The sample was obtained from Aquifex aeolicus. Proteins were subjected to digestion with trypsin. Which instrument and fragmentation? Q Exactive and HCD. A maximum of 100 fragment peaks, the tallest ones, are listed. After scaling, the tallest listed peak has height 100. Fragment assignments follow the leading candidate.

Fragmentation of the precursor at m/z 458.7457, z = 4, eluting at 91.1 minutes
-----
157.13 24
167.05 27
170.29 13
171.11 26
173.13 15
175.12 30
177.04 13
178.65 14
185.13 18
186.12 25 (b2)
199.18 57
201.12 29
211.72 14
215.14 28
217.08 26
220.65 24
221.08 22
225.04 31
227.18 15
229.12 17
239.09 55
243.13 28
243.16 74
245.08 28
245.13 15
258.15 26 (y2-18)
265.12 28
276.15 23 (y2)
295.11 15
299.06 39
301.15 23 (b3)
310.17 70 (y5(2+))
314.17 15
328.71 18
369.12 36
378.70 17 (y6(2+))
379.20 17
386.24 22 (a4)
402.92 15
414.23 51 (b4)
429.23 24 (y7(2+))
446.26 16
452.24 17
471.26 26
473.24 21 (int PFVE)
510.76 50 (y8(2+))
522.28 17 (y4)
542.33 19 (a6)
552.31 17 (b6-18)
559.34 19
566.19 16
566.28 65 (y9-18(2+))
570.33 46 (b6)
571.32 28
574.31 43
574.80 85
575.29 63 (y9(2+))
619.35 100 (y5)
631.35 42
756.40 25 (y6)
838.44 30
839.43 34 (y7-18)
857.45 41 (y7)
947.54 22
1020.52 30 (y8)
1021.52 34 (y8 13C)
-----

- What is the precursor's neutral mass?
  The neutral mass is 1830.954 Da, from (m/z − 1.00728) × 4.

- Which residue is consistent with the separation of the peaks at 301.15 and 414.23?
  Observed difference: 113.08. Matching residue: leucine or isoleucine (L/I). Residue mass: 113.08.

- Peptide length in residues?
  It contains 16 residues.

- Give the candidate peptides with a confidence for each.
  #1 GKDLVGLEYTHPFVEK (99%)